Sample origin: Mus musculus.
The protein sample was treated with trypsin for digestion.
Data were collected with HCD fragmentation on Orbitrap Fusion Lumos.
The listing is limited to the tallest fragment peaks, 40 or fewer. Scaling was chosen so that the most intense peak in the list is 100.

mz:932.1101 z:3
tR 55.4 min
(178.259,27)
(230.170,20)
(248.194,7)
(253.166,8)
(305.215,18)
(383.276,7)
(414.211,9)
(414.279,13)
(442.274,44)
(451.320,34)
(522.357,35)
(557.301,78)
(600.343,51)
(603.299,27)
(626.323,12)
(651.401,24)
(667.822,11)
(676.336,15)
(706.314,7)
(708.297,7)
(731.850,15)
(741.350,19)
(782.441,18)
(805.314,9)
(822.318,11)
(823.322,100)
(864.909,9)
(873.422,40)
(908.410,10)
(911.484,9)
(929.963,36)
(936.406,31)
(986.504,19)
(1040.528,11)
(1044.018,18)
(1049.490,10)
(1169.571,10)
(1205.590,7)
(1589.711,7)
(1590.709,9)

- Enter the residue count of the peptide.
  The peptide is 17 residues long.

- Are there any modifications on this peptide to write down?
  Reportable modification: yes; a TMTpro tag on the N-terminus, trioxidation on C3 and a TMTpro tag on K17.

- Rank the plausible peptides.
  {"[+304.2071]-HDC[+47.9847]DLLREQYEEEMEAK[+304.2071]": "fairly confident"}

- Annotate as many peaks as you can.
  253.166 = y2-NH3 2+, 305.215 = cleaved tag, 383.276 = int(LLR), 414.211 = int(REQ), 414.279 = a1, 442.274 = b1, 451.320 = y1, 522.357 = y2, 557.301 = b2, 603.299 = b7 2+, 651.401 = y3, 667.822 = b8 2+, 708.297 = b3, 731.850 = b9 2+, 782.441 = y4, 805.314 = b4-H2O, 823.322 = b4, 864.909 = y11-NH3 2+, 873.422 = y11 2+, 908.410 = a5, 911.484 = y5, 929.963 = y12 2+, 936.406 = b5, 986.504 = y13 2+, 1040.528 = y6, 1044.018 = y14 2+, 1049.490 = b6, 1169.571 = y7, 1205.590 = b7

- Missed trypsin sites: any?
  1; cleavage was missed after R7.

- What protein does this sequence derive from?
  Myosin-6 (Myh6, Q02566), residues 1340 to 1356.

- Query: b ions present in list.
  b1, b2, b3, b4, b5, b6, b7, b8 and b9.

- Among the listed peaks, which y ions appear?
  y1, y2, y3, y4, y5, y6, y7, y11, y12, y13 and y14.